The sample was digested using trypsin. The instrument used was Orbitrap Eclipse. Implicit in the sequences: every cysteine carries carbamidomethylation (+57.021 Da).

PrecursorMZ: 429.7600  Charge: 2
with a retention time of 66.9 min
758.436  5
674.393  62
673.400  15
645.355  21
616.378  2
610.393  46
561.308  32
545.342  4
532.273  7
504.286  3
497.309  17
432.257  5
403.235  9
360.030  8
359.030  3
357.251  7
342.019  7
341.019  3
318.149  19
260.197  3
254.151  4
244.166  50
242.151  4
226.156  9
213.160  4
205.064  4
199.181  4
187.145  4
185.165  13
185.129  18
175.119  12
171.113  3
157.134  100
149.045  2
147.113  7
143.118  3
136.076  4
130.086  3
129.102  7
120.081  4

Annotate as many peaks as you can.
129.102 (y1-H2O), 130.086 (y1-NH3), 143.118 (internal LG-CO), 147.113 (y1), 157.134 (a2), 171.113 (internal LG), 185.129 (b2), 205.064 (internal GM[+15.9949]), 226.156 (y2-H2O), 244.166 (y2), 318.149 (internal LGM[+15.9949]), 357.251 (y3), 497.309 (y5-CH4SO), 504.286 (y4), 561.308 (y5), 610.393 (y6-CH4SO), 674.393 (y6)

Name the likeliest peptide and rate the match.
AILGM[+15.9949]LPK
P(correct): 99%

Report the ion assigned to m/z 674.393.
The peak at m/z 674.393 is y6: the last 6 residues (LGMLPK), charge 1+.

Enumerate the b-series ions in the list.
b2.

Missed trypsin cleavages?
It has none.

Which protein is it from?
Large ribosomal subunit protein uL13 (rplM, P9WHE1), residues 104 to 111.